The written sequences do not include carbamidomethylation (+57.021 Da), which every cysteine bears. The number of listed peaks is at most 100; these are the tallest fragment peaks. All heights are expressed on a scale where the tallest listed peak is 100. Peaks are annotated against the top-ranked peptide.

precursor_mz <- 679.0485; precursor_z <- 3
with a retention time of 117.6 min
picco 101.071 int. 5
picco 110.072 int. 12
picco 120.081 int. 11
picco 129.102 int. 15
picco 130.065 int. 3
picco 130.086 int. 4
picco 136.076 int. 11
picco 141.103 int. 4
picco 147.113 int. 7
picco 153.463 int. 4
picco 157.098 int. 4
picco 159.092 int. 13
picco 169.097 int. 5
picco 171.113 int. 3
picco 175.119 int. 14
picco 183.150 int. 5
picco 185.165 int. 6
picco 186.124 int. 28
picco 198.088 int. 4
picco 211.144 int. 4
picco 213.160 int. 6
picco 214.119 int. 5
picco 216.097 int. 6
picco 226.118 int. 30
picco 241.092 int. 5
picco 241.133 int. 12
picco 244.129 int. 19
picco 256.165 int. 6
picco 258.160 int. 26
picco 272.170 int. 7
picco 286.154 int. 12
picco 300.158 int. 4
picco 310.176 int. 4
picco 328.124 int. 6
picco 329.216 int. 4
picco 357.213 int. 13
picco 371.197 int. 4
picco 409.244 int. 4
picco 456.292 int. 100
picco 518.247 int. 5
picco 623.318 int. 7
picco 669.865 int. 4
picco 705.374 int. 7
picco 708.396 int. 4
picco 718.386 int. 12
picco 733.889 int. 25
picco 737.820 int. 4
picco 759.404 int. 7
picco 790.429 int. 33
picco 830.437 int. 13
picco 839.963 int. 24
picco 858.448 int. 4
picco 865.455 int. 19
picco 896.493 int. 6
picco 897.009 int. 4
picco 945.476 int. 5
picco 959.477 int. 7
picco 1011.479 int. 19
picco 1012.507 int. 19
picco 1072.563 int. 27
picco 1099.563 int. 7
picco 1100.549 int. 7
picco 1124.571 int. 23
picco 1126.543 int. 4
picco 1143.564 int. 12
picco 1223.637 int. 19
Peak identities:
  456.292 y4
  790.429 b16++
  226.118 b3-H2O
  733.889 y14++
  839.963 y16++
  244.129 b3
  865.455 b18-H2O++
  175.119 y1
  357.213 b4
  830.437 b17-NH3++
  705.374 y13++
  216.097 int(TN)
  213.160 int(VI)
  185.165 int(VI-CO)
  169.097 int(PA)
  198.088 int(TN-H2O)
  141.103 int(PA-CO)
  669.865 y12++
  300.158 int(DAI)
  329.216 a4
  171.113 int(IG)
Match: GSVIVIGATNRPDAIDPALR
Confidence: very likely, 90%
Formula: C88H151N27O28
Share of listed intensity explained: 45%
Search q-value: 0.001

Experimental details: Digest: trypsin. Source instrument: Q Exactive.